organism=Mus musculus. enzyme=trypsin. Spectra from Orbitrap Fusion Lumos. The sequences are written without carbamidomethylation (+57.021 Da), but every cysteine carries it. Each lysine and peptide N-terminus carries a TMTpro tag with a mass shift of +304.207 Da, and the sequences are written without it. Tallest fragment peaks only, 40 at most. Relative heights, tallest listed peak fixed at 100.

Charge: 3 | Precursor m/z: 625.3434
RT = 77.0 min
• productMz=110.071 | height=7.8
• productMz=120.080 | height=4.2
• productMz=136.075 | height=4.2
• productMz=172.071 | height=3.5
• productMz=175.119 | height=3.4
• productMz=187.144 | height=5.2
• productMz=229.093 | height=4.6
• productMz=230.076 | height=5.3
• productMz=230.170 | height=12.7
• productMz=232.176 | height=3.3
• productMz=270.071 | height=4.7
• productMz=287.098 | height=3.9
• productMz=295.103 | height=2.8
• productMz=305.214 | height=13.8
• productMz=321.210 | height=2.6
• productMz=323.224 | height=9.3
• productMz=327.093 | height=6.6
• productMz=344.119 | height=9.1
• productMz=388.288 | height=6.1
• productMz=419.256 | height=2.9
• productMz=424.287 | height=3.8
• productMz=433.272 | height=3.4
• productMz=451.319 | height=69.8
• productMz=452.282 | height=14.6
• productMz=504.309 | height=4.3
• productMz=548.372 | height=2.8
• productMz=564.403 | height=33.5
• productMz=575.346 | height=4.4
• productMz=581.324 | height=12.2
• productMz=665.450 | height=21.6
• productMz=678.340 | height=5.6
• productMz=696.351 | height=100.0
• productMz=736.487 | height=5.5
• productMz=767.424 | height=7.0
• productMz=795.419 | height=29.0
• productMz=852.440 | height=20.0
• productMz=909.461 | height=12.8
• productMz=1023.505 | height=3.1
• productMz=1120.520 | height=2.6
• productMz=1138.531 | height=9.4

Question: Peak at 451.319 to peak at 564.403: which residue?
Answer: Gap 113.084: leucine or isoleucine (L/I), residue mass 113.084.

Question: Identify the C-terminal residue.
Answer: K, that is, lysine.

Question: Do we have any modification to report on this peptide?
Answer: No, there is none to report.

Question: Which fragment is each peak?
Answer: 451.319 (y1 +K), 564.403 (y2 +L), 665.450 (y3 +T), 736.487 (y4 +A), 452.282 (b1 +F), 581.324 (b2 +E), 696.351 (b3 +D), 795.419 (b4 +V), 852.440 (b5 +G), 909.461 (b6 +G), 1023.505 (b7 +N), 1138.531 (b8 +D), 678.340 (b3-H2O), 1120.520 (b8-H2O), 424.287 (a1), 767.424 (a4), 172.071 (int(GN)), 229.093 (int(GGN)), 230.076 (int(ND)), 287.098 (int(GND)), 344.119 (int(GGND)), 120.080 (imm. F), 305.214 (tag ion)

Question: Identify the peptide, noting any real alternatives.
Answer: FEDVGGNDATLK (99%)

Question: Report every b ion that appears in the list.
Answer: b1, b2, b3, b4, b5, b6, b7 and b8.

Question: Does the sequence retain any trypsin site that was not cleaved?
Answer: No missed sites.

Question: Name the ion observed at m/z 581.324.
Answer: The annotation at m/z 581.324 is b2, which stands for the first 2 residues (FE), charge 1+.

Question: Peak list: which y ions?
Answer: y1, y2, y3 and y4.